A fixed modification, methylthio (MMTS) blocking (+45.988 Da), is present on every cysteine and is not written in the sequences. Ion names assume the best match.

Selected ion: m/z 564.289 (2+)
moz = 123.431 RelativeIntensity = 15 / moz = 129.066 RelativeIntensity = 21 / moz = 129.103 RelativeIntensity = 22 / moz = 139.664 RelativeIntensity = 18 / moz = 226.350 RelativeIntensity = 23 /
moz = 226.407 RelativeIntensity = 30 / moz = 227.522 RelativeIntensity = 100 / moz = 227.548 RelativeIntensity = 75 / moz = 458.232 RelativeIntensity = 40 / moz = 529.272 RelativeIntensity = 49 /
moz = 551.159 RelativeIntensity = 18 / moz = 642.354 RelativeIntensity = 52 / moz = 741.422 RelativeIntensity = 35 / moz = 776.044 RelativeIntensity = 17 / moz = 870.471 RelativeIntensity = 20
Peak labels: 458.232 y4, 529.272 y5 +A, 642.354 y6 +I, 741.422 y7 +V, 870.471 y8 +E, 129.066 b2 +AG
Hits:
* AGEEVIAGPER, probability 0.99
Modified residues: none
Explained intensity: 41%
Bonds covered: 6 of 10
Order not shown by the fragments: A1-G2, G8-R11

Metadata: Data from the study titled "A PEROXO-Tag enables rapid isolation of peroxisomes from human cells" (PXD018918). Sample species: Homo sapiens. Experimental condition: strain: HEK293T; material: whole-cell lysate; extract: none (whole-cell digest); pool: Control-PEROXO and HA-PEROXO cells combined, high pH fractionated. Digestion protease: trypsin. These spectra were measured on Q Exactive HF-X.